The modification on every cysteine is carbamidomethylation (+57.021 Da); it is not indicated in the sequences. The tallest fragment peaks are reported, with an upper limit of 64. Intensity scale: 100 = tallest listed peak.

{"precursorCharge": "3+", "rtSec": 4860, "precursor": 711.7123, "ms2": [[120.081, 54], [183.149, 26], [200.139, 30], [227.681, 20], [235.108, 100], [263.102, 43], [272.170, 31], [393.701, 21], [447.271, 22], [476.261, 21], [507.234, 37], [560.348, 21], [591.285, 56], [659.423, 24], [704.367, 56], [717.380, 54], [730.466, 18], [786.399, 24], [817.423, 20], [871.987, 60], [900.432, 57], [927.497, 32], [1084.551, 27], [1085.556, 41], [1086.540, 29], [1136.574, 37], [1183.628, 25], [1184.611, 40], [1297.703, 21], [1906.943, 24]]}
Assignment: DFQPVLHLVALNS(-h2o)PLSGGMR
Certainty: 40%
Also possible: anything else [60%]
What each peak is: 120.081 = imm(F) | 235.108 = a2 | 263.102 = b2 | 393.701 = y8(2+) | 447.271 = int. PVLH | 507.234 = y5 | 659.423 = int. PVLHLV | 717.380 = y7 | 786.399 = y8 | 871.987 = y17(2+) | 900.432 = y9 | 927.497 = y18-NH3(2+) | 1084.551 = y11 | 1183.628 = y12

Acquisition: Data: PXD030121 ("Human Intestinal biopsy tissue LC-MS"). The specimen is from Homo sapiens. Biopsy ground in liquid nitrogen, TCA/acetone precipitation, urea solubilisation, reduction/alkylation, trypsin digestion; EASY-nLC 1200 nanoflow LC, Orbitrap Exploris 480, label-free. Experimental condition: material: colon biopsy tissue; clinical group: severe ulcerative colitis; treatment: none (no infliximab history). For digestion, trypsin was used. The mass spectrometer used was Orbitrap Exploris 480, with HCD as the fragmentation method.